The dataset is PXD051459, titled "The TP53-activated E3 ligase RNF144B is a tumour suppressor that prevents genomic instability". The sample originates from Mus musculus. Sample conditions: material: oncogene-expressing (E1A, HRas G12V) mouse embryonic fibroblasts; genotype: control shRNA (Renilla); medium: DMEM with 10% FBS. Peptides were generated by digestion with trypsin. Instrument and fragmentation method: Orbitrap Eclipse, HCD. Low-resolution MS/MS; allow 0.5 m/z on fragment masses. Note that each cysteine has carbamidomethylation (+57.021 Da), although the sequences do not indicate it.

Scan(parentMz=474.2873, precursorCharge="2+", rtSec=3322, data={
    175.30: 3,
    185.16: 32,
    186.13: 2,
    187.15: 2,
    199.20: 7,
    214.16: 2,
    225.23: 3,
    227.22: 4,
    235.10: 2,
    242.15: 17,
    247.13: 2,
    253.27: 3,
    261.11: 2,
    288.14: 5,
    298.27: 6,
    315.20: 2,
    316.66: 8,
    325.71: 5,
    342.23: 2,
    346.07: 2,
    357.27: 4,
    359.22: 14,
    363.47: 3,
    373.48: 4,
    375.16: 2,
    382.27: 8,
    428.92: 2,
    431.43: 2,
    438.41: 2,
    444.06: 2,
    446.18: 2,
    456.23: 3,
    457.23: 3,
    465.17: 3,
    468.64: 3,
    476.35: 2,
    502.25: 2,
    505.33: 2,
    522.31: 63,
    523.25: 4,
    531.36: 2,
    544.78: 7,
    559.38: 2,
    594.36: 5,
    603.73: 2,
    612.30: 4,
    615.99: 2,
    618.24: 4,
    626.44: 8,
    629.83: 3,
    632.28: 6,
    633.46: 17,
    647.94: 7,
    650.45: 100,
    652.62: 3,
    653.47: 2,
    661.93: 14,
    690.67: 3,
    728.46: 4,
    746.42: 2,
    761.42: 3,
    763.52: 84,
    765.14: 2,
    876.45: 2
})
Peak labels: 185.16 b2 | 288.14 y2 | 298.27 b3 | 325.71 y5(2+) | 342.23 y3-NH3 | 359.22 y3 | 382.27 y6(2+) | 522.31 y4 | 523.25 y4 13C | 633.46 y5-NH3 | 650.45 y5 | 763.52 y6 | 876.45 y7
Sequences that fit: {"ALIQYALR": "99%"}
Elemental formula: C44H74N12O11
Error: +0.0 ppm
Bonds covered: 6 of 7
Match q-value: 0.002
Source protein: Serine--tRNA ligase, cytoplasmic (Sars1, P26638)
Protein positions: 206-213
Taxon: Mus musculus
Cleavage: one end was not made by the enzyme